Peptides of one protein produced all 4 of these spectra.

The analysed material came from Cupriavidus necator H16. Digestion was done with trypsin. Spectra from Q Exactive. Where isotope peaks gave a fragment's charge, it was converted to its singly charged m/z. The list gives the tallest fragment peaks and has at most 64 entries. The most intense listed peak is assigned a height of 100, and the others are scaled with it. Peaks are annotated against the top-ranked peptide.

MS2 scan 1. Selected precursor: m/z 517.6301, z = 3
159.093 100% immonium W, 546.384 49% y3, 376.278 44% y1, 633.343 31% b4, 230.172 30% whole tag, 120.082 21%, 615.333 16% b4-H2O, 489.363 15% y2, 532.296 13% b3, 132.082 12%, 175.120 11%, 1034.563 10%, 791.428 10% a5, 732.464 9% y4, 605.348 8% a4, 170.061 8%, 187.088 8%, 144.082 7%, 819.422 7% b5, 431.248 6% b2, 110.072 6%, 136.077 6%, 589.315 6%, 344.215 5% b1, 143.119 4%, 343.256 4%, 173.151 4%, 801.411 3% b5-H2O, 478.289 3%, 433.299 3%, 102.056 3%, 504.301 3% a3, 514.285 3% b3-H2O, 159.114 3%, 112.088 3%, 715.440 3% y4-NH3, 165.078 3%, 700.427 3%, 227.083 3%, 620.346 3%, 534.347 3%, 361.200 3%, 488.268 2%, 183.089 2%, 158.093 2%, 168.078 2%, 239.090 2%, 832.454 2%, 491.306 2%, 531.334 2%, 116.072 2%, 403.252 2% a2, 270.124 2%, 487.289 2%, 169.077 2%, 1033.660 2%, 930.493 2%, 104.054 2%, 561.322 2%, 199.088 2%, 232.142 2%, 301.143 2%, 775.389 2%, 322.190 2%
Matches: {"(+229.16)-NSTTWWGLK(+229.16)": "99%"}

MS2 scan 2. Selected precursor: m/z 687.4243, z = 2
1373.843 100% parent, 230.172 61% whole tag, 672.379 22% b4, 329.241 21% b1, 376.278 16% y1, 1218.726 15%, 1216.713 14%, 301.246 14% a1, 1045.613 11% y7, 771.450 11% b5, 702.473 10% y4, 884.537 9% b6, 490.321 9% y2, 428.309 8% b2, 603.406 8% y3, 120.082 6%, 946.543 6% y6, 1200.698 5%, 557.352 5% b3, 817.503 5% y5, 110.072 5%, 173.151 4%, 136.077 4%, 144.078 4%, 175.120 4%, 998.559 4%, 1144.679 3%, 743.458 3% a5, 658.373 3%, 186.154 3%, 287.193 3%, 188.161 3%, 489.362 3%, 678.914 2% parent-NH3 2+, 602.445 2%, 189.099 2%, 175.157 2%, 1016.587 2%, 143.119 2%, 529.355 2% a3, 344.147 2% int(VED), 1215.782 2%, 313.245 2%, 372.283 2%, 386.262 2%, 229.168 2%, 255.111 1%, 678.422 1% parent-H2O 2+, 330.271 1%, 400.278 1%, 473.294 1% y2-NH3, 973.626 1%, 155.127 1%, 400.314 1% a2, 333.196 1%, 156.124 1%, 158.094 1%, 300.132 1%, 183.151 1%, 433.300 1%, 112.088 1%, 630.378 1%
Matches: {"(+229.16)-VVEDVLNK(+229.16)": "99%"}

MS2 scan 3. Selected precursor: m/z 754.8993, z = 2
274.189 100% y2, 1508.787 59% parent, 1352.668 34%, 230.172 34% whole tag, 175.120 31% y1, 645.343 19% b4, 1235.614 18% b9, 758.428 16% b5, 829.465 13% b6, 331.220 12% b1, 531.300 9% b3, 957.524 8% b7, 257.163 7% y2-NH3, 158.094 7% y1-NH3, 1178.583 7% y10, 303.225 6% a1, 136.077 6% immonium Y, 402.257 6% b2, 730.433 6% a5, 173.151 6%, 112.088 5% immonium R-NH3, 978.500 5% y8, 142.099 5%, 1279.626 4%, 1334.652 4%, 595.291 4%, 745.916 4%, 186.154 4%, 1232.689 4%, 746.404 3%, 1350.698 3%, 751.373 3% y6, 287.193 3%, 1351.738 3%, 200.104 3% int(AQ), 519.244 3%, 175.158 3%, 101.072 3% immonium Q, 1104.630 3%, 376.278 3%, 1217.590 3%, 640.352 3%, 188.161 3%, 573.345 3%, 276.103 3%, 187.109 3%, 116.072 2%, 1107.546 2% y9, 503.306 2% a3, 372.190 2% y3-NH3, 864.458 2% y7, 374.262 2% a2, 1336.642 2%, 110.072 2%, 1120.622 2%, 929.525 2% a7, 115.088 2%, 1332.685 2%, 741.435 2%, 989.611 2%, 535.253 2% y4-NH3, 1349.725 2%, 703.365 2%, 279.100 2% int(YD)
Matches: {"(+229.16)-TAENLAQYDVR": "99%"}

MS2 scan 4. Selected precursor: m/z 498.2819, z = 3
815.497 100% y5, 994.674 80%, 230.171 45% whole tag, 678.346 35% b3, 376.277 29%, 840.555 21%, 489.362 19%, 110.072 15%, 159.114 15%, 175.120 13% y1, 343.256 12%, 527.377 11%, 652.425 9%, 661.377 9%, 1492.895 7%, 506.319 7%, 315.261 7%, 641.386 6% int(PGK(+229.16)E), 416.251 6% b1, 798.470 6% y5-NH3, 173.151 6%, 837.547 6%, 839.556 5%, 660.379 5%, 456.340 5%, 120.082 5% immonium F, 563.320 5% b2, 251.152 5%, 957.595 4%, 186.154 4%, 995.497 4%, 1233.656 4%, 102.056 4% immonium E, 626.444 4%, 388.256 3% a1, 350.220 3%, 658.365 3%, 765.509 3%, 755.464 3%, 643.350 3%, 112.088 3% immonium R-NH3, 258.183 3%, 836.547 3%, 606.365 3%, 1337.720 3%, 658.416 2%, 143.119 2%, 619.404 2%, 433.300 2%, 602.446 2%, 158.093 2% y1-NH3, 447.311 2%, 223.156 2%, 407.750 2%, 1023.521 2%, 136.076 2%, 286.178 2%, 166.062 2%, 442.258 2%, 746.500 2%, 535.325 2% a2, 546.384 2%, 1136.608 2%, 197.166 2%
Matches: {"(+229.16)-WFDPGK(+229.16)ER": "95%"}

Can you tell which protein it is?
ABC-type transporter, periplasmic component (H16_A0935, Q0KD40).

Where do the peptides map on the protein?
TAENLAQYDVR (145-155), WFDPGKER (215-222), VVEDVLNK (286-293), NSTTWWGLK (297-305).

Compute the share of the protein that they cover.
Coverage 9% (36/381 residues).